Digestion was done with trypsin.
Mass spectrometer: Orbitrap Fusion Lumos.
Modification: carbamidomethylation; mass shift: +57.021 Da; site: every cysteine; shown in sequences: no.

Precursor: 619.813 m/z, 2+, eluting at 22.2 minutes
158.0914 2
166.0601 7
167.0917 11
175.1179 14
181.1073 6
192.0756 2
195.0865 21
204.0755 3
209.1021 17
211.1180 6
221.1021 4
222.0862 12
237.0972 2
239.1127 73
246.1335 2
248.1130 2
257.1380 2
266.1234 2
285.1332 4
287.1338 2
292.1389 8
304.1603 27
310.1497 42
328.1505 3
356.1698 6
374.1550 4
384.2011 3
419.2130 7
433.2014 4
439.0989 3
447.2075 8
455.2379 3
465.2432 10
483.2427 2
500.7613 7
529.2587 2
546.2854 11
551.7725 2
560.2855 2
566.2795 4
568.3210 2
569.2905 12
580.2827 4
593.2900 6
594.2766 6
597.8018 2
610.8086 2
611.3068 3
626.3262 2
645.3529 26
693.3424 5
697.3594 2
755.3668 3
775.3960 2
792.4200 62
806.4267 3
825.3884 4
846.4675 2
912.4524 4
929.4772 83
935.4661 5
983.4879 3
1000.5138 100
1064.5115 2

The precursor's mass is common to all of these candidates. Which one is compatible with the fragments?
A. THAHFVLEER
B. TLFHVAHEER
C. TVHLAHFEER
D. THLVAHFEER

Option A: THAHFVLEER. Ion types: b and y; matched: 19 for A, 7 for B, 8 for C and 11 for D.

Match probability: 0.99
Ions assigned:
mz,ion
158.0914,y1-NH3
175.1179,y1
181.1073,internal HA-CO
209.1021,internal HA
211.1180,a2
221.1021,b2-H2O
239.1127,b2
257.1380,internal HF-CO
285.1332,internal HF
287.1338,y2-NH3
292.1389,b3-H2O
304.1603,y2
310.1497,b3
356.1698,internal AHF
384.2011,internal HFV
419.2130,a4
433.2014,y3
447.2075,b4
455.2379,internal AHFV
465.2432,y7^2
500.7613,y8^2
529.2587,y4-NH3
546.2854,y4
560.2855,y9-H2O^2
566.2795,a5
569.2905,y9^2
594.2766,b5
610.8086,parent-H2O^2
611.3068,parent-NH3^2
645.3529,y5
693.3424,b6
775.3960,y6-NH3
792.4200,y6
806.4267,b7
912.4524,y7-NH3
929.4772,y7
935.4661,b8
983.4879,y8-NH3
1000.5138,y8
1064.5115,b9